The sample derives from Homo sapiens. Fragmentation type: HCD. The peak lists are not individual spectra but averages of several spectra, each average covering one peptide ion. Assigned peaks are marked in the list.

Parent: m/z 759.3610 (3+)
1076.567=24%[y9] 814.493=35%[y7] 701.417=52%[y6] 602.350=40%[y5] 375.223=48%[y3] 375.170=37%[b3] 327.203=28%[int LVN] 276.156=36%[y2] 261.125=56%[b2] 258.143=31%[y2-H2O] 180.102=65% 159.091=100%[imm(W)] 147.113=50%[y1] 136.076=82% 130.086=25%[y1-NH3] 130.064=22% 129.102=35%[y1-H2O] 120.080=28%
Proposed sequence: LM(ox)NPANDGGQWDM(ox)LVNIVEK (0.90)
Modifications: oxidation on M2 and oxidation on M13 | From protein: Bleomycin hydrolase (BLMH, Q13867) | Taxon: Homo sapiens